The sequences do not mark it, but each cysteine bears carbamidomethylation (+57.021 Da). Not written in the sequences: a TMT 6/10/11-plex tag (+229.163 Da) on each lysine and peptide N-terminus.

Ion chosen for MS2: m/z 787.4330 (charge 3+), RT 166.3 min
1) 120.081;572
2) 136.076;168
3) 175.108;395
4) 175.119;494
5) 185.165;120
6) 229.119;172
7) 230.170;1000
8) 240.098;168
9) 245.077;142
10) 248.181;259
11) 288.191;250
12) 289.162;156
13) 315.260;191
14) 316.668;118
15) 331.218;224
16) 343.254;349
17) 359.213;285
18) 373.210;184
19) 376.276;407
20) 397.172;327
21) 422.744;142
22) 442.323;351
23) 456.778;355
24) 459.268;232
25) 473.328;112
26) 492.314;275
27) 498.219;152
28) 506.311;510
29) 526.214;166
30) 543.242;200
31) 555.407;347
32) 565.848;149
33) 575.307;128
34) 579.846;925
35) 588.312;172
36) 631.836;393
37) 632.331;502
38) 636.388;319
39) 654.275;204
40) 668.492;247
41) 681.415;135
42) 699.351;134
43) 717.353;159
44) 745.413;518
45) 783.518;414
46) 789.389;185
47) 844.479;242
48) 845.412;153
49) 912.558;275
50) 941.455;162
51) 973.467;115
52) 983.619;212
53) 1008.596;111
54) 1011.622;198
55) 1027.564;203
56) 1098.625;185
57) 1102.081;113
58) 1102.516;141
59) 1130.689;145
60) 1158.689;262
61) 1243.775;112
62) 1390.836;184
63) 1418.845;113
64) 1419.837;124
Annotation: y1 = 175.119 | y2 = 331.218 | y12++ = 631.836 | y15++ = 789.389 | b1 = 343.254 | b2 = 442.323 | b3 = 555.407 | b4 = 668.492 | b5 = 783.518 | b6 = 912.558 | b8 = 1098.625 | y10-NH3 = 1027.564 | a1 = 315.260 | cleaved tag = 230.170
Proposed sequence: IVILDEADSMTSAAQAALRR [very high, 99%]
PTMs: only the fixed ones
Molecular formula: C97[13C]4H175N28[15N]O33S
Calculated monoisotopic mass: 2359.2732 Da
Protein match: Replication factor C subunit 4 (RFC4, P35249)
Organism: Homo sapiens
Measured neutral mass: 2359.277 Da
Residues whose order the peaks leave open: A7-D8, S9-L18

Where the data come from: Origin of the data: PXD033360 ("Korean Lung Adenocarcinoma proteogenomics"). Taxon: Homo sapiens. Experimental condition: material: lung tissue; clinical group: never-smoker lung adenocarcinoma without EGFR or ALK alteration; extract: tryptic peptides, high-pH reversed-phase fraction, global proteome; fraction: 4. Digestion enzyme: trypsin. Acquired on Q Exactive with HCD.